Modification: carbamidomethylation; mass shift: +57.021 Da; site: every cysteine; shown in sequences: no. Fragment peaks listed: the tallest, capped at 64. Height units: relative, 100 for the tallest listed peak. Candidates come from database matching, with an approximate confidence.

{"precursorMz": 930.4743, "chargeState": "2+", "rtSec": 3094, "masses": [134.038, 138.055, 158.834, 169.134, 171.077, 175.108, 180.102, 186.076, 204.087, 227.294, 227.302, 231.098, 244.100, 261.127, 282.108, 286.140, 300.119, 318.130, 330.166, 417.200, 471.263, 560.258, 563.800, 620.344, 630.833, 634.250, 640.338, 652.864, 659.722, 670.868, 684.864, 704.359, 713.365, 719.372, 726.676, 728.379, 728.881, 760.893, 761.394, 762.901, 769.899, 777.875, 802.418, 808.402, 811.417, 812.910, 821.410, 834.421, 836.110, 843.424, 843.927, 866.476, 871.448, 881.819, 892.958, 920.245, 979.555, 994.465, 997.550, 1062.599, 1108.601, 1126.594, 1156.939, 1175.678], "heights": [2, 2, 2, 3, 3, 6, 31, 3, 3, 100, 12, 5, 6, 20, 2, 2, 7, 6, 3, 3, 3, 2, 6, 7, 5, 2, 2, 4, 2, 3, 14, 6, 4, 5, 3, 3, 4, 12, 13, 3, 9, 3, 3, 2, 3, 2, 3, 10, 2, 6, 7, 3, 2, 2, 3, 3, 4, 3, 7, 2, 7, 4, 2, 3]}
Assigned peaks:
y2 +VG 175.108
b2 +LM(ox) 261.127
b4 +PL 471.263
b8 997.550
b9 +E 1126.594
b9 2+ 563.800
b10 2+ +L 620.344
b11 2+ +E 684.864
b12 2+ +S 728.379
b14 2+ +TE 843.424
b15 2+ +V 892.958
y3-H2O 286.140
b9-CH4SO 1062.599
b10-CH4SO 1175.678
b12-H2O 2+ 719.372
b13-H2O 2+ 769.899
b14-H2O 2+ 834.421
EST-H2O internal 300.119
EST internal 318.130
LES internal 330.166
STEV internal 417.200
b12 2+ isotope 728.881
b14 2+ isotope 843.927
Call: LM(ox)PLLRQEELESTEVG 98%
Elemental formula: C79H134N20O29S
Theoretical neutral mass: 1858.9346 Da
Mass error: -0.3 ppm
Intensity explained: 34%
Bond coverage: 9 of 15
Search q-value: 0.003
Protein: EH domain-containing protein 2 (EHD2, Q9NZN4)
Protein positions: 393-408
Protein's organism: Homo sapiens
Peptide ends: one end was not made by the enzyme
Stretches of unproven order: L1-M2, P3-L4, L5-E8, T13-E14

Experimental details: The analysed material came from Homo sapiens. Digestion enzyme: trypsin. Measured on Orbitrap Exploris 480 (HCD).